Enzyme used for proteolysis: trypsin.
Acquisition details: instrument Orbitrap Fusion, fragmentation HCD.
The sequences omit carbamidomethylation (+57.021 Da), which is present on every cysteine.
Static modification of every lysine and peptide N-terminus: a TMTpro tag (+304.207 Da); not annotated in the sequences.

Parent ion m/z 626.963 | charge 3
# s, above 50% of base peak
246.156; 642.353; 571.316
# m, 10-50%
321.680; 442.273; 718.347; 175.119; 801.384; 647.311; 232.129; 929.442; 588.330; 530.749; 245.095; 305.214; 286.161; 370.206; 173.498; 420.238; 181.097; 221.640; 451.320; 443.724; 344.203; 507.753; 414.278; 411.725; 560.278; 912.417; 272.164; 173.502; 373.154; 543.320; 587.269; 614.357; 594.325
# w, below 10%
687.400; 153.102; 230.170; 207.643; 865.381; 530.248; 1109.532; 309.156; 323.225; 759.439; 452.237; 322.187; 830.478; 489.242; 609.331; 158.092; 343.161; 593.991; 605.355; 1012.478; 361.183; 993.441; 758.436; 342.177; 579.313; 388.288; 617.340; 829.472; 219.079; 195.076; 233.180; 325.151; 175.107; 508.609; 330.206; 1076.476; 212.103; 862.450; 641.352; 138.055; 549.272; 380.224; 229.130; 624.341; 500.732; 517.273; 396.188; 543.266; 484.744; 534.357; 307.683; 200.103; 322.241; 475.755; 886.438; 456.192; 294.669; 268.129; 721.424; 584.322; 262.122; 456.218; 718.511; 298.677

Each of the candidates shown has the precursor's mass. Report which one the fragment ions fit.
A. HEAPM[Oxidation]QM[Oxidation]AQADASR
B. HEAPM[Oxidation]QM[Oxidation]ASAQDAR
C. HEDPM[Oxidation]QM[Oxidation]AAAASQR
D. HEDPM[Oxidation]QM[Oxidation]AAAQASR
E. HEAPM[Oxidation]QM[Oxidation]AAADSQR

Option B: HEAPM[Oxidation]QM[Oxidation]ASAQDAR.

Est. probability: 0.99
Fragment ions: 158.092: y1-NH3 | 175.119: y1 | 181.097: y3 2+ | 200.103: internal AQ | 219.079: internal M[Oxidation]A | 221.640: b1 2+ | 229.130: y2-NH3 | 245.095: internal PM[Oxidation] | 246.156: y2 | 286.161: b2 2+ | 305.214: whole tag | 321.680: b3 2+ | 361.183: y3 | 370.206: b4 2+ | 373.154: internal PM[Oxidation]Q | 414.278: a1 | 442.273: b1 | 443.724: b5 2+ | 489.242: y4 | 507.753: b6 2+ | 543.320: a2 | 560.278: y5 | 571.316: b2 | 614.357: a3 | 624.341: b3-H2O | 642.353: b3 | 647.311: y6 | 718.347: y7 | 801.384: y8-CH4SO | 865.381: y8 | 886.438: b5 | 929.442: y9-CH4SO | 993.441: y9 | 1076.476: y10-CH4SO